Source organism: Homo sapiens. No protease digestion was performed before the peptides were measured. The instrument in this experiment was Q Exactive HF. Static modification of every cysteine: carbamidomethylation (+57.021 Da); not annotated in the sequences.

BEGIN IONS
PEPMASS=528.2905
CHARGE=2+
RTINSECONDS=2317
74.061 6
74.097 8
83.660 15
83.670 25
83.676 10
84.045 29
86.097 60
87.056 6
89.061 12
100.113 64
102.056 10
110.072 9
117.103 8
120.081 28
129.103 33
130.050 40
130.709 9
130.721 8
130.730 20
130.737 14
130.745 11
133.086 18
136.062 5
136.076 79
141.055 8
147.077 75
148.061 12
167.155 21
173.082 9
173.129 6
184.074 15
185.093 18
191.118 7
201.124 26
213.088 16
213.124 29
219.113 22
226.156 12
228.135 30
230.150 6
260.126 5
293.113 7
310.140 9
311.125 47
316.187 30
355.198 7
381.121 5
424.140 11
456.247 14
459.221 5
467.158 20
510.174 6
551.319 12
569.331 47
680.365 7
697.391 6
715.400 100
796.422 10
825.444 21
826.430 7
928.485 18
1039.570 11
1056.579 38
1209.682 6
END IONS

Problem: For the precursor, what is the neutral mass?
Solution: M = (m/z − 1.00728) × 2 = 1054.566 Da.

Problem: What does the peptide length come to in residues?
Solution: It contains 9 residues.

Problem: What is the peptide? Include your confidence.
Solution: {"[Acetyl]-AVQPKETLQ": 0.99}

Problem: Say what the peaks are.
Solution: 74.061 Imm-T; 84.045 Imm-E-H2O; 86.097 Imm-L/I; 102.056 Imm-E; 130.050 y1-NH3; 147.077 y1; 213.124 b2; 355.198 int(PKE); 456.247 int(PKET); 569.331 int(PKETL); 697.391 y6-H2O; 715.400 y6; 796.422 b7; 825.444 y7-H2O; 826.430 y7-NH3

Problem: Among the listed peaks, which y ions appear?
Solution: y1 and y6.